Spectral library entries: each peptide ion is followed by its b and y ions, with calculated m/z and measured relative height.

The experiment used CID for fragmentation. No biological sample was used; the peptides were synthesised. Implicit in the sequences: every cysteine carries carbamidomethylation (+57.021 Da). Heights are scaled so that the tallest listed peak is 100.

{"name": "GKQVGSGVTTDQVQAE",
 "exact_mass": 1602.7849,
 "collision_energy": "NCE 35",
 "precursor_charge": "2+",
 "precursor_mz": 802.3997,
 "masses": [314.182,347.156,357.201,413.251,446.225,470.272,515.762,557.304,574.283,579.791,614.326,629.325,689.310,693.355,713.394,728.873,790.358,814.442,891.405,915.489,990.474,1030.516,1047.495,1134.527,1158.575,1191.549,1257.643,1290.617,1385.702,1418.676],
 "heights": [4,18,2,20,12,9,1,15,13,5,7,15,22,86,83,100,12,20,63,26,5,32,12,10,28,43,87,8,10,7],
 "ann": ["b_3","y_3","b_8^2","b_4","y_4","b_5","b_11^2","b_6","y_5","b_12^2","b_7","b_13^2","y_6","b_14^2","b_8","b_15^2","y_7","b_9","y_8","b_10","y_9","b_11","y_10","y_11","b_12","y_12","b_13","y_13","b_14","y_14"]}

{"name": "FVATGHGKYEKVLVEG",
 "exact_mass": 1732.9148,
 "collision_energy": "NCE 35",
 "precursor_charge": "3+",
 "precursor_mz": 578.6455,
 "masses": [247.144,318.181,545.769,561.314,629.843,644.398,658.354,659.351,708.878,715.893,744.396,765.427,773.440,793.930,829.949,936.504],
 "heights": [11,2,2,4,2,1,6,3,15,4,100,24,1,8,8,2],
 "ann": ["b_2","b_3","b_10^2","y_10^2","y_11^2","y_6","y_12^2","b_12^2","y_13^2","b_13^2","y_14^2","b_14^2","y_7","y_15^2","b_15^2","y_8"]}

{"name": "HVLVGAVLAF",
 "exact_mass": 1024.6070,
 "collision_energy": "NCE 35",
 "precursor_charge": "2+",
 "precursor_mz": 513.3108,
 "masses": [166.086,237.135,350.219,395.253,430.771,449.287,577.346,676.414,789.498,860.535],
 "heights": [4,5,4,31,100,2,2,8,10,8],
 "ann": ["y_1","b_2","b_3","b_8^2","b_9^2","b_4","b_6","b_7","b_8","b_9"]}

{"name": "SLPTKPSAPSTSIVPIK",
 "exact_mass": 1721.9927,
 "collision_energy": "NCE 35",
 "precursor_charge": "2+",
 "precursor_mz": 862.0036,
 "masses": [357.250,399.224,456.318,656.434,662.895,713.419,761.946,782.441,818.488,844.514,941.567,1012.604,1067.573,1099.636,1196.688,1267.689,1324.783,1366.758,1425.831,1522.884],
 "heights": [9,1,2,1,5,1,65,3,3,7,10,2,1,2,100,2,2,16,1,2],
 "ann": ["y_3","b_4","y_4","y_6","y_13^2","y_14^2","y_15^2","b_8","y_16^2","y_8","y_9","y_10","b_11","y_11","y_12","b_13","y_13","b_14","y_14","y_15"]}

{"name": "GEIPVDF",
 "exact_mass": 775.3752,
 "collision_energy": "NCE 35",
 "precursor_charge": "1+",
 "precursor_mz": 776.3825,
 "masses": [281.113,477.234,496.277,590.318,611.304],
 "heights": [2,100,5,7,9],
 "ann": ["y_2","y_4","b_5","y_5","b_6"]}